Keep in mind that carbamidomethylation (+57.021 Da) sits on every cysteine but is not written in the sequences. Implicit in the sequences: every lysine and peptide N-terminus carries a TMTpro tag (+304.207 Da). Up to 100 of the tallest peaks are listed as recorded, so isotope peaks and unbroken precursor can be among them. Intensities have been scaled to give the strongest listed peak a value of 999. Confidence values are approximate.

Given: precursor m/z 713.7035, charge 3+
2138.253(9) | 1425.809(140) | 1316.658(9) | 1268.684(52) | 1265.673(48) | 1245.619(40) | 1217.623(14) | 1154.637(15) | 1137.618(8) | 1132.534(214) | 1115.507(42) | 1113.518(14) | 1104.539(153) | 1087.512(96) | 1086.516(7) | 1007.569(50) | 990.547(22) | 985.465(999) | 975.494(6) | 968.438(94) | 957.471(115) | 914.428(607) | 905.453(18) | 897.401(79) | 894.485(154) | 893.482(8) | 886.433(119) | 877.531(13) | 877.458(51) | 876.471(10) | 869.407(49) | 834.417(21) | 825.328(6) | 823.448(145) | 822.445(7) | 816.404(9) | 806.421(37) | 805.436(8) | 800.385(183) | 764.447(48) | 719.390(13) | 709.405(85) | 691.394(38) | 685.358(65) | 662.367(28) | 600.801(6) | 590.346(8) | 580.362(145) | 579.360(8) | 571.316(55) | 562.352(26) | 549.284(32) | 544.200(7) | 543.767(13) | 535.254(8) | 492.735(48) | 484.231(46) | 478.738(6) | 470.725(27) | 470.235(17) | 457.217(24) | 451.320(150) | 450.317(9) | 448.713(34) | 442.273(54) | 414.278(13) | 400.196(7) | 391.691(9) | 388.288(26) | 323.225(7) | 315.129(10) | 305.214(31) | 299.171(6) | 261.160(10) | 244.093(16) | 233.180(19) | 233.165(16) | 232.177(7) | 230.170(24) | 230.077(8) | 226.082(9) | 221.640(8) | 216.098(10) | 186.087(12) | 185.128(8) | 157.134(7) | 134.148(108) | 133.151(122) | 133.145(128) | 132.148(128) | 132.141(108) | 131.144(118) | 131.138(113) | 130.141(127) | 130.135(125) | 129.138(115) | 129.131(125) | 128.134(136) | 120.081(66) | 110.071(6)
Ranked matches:
1) HENDNAFLANEEK (prob. 99%)
Explained intensity: 86%
Cleavages seen: 12 of 12
Taxon: Rattus norvegicus
Order not shown by the fragments: none
Assigned peaks: y1 at 451.320, y2 at 580.362, y3 at 709.405, y4 at 823.448, y5 at 894.485, y6 at 1007.569, y7 at 1154.637, b1 at 442.273, b1²⁺ at 221.640, b2 at 571.316, b3 at 685.358, b4 at 800.385, b5 at 914.428, b6 at 985.465, b7 at 1132.534, b8 at 1245.619, b9 at 1316.658, y2-H2O at 562.352, y3-H2O at 691.394, y4-H2O at 805.436, y4-NH3 at 806.421, y5-H2O at 876.471, y5-NH3 at 877.458, y6-NH3 at 990.547, y7-NH3 at 1137.618, b4-H2O²⁺ at 391.691, b5-NH3 at 897.401, b5-H2O²⁺ at 448.713, b6-NH3 at 968.438, b6-H2O²⁺ at 484.231, b7-NH3 at 1115.507, a1 at 414.278, a5 at 886.433, a6 at 957.471, a7 at 1104.539, a8 at 1217.623, internal LA-CO at 157.134, internal LA at 185.128, internal NA at 186.087, internal EN-CO at 216.098, internal EN-H2O at 226.082, internal ND at 230.077, internal FL-CO at 233.165, internal EN at 244.093, internal FL at 261.160, internal LAN at 299.171, internal ANE at 315.129, H immonium at 110.071, F immonium at 120.081, whole tag at 305.214, reporter at 128.134, reporter at 129.131, reporter at 129.138, reporter at 130.135, reporter at 130.141, reporter at 131.138, reporter at 131.144, reporter at 132.141, reporter at 132.148, reporter at 133.145, reporter at 133.151, reporter at 134.148

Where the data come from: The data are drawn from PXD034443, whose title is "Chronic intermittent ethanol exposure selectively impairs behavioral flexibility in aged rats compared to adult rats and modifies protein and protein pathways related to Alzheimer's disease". Sample origin: Rattus norvegicus. The sample: material: hippocampus; time: aged (70 weeks old at start); tmt mix: ethanol gavage and water gavage rats; fraction: 13. Proteins were cut into peptides with trypsin. The experiment used Q Exactive HF as its mass spectrometer.